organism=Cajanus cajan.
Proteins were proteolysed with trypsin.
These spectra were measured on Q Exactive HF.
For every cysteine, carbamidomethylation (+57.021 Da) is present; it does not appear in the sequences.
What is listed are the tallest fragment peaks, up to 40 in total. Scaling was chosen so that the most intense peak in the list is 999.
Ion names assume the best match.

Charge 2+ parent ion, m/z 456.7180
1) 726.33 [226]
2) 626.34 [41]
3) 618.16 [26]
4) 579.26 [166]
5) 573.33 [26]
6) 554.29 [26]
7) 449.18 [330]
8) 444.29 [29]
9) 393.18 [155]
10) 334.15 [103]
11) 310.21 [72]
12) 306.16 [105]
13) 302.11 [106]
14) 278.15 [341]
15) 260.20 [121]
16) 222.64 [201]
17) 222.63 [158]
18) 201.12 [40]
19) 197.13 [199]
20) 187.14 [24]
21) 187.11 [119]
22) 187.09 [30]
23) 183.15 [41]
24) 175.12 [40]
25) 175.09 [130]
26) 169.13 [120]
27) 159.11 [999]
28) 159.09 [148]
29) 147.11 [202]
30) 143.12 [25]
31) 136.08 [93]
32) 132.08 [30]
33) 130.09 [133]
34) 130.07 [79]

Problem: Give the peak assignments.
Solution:
* 130.09 = y1-NH3
* 147.11 = y1
* 159.09 = immonium W
* 159.11 = a2
* 187.11 = b2
* 278.15 = y2
* 302.11 = internal-WD
* 306.16 = internal-FW-CO
* 334.15 = internal-FW
* 393.18 = y3
* 449.18 = internal-FWD
* 579.26 = y4
* 726.33 = y5

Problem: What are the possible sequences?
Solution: SVFWDMK (confident, 99%)

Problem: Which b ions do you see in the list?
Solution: b2.